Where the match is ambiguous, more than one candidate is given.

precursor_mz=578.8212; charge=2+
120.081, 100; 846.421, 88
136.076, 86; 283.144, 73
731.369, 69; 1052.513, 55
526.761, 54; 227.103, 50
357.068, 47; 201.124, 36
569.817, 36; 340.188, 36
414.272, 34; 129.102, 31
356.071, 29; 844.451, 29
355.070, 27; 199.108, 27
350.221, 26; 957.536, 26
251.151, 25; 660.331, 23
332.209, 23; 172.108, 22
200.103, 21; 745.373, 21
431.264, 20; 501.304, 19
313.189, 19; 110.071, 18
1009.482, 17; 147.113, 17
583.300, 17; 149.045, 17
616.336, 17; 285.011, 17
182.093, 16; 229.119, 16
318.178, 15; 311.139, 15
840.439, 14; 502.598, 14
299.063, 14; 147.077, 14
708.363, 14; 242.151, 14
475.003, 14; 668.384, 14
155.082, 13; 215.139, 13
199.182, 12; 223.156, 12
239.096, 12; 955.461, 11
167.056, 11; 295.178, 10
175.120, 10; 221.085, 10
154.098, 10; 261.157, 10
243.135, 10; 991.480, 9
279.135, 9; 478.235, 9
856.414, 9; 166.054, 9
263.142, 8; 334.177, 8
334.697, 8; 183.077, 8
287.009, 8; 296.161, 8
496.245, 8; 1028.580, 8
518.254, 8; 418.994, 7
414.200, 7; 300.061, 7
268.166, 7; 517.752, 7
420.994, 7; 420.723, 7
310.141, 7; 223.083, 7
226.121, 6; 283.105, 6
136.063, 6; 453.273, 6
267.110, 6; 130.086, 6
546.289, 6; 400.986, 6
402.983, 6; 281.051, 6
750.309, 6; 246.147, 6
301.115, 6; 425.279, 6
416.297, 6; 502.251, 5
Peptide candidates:
  QALIANDLGNK, 0.99
Formula: C49H85N15O17 | Theoretical neutral mass: 1155.6248 Da | Precursor mass error: +2.6 ppm | Matched intensity: 23% | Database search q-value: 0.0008 | Protein: Delta-aminolevulinic acid dehydratase (alad, Q568L9) | Position in protein: 182-192 | Species: Danio rerio
Peak labels: 129.102 = y1-18, 130.086 = y1-17, 147.113 = y1, 172.108 = a2, 182.093 = b2-18, 183.077 = b2-17, 200.103 = b2, 261.157 = y2, 295.178 = b3-18, 296.161 = b3-17, 301.115 = internal AND, 313.189 = b3, 318.178 = y3, 414.200 = internal IAND, 431.264 = y4, 546.289 = y5, 569.817 = prec-18^2+, 660.331 = y6, 708.363 = b7-18, 731.369 = y7, 844.451 = y8, 957.536 = y9, 1028.580 = y10

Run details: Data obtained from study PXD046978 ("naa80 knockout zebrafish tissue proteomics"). The material is from Danio rerio. Sample details: material: gut; genotype: wild type. The digest was prepared with trypsin. The measurements used Orbitrap Exploris 480 as the mass spectrometer and HCD for fragmentation.